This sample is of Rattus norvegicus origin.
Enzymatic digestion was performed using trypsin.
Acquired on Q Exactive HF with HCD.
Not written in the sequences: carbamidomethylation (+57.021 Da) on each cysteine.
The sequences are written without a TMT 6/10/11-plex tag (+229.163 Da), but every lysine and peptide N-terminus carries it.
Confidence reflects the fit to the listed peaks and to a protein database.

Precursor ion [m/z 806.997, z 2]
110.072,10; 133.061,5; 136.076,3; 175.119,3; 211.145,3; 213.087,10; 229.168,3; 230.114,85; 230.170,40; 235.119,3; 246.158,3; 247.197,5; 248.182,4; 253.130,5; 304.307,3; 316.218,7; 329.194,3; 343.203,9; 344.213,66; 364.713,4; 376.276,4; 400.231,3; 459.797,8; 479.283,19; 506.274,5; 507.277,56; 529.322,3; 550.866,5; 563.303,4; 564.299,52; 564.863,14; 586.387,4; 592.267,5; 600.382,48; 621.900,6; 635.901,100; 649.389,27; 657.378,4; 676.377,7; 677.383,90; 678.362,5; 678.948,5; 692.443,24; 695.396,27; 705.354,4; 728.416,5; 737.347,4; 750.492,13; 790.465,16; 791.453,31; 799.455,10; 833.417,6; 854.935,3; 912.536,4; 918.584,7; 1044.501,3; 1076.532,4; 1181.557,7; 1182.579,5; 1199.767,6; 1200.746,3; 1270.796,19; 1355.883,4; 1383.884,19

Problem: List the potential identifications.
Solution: YKPAPLAALPN
ID confidence: 0.99

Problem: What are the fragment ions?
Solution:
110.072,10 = ?; 133.061,5 = y1; 136.076,3 = immonium Y; 175.119,3 = ?; 211.145,3 = internal-PL; 213.087,10 = y2-NH3; 229.168,3 = ?; 230.114,85 = y2; 230.170,40 = whole tag; 235.119,3 = ?; 246.158,3 = ?; 247.197,5 = ?; 248.182,4 = ?; 253.130,5 = ?; 304.307,3 = ?; 316.218,7 = ?; 329.194,3 = ?; 343.203,9 = ?; 344.213,66 = ?; 364.713,4 = ?; 376.276,4 = ?; 400.231,3 = ?; 459.797,8 = ?; 479.283,19 = ?; 506.274,5 = ?; 507.277,56 = ?; 529.322,3 = ?; 550.866,5 = ?; 563.303,4 = ?; 564.299,52 = ?; 564.863,14 = b6++; 586.387,4 = ?; 592.267,5 = ?; 600.382,48 = b7++; 621.900,6 = ?; 635.901,100 = b8++; 649.389,27 = ?; 657.378,4 = ?; 676.377,7 = ?; 677.383,90 = ?; 678.362,5 = ?; 678.948,5 = ?; 692.443,24 = b9++; 695.396,27 = ?; 705.354,4 = ?; 728.416,5 = ?; 737.347,4 = ?; 750.492,13 = b2; 790.465,16 = ?; 791.453,31 = ?; 799.455,10 = ?; 833.417,6 = ?; 854.935,3 = ?; 912.536,4 = ?; 918.584,7 = b4; 1044.501,3 = ?; 1076.532,4 = ?; 1181.557,7 = ?; 1182.579,5 = ?; 1199.767,6 = b7; 1200.746,3 = ?; 1270.796,19 = b8; 1355.883,4 = a9; 1383.884,19 = b9

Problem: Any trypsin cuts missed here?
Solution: The peptide contains none.

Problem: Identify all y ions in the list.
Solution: y1 and y2.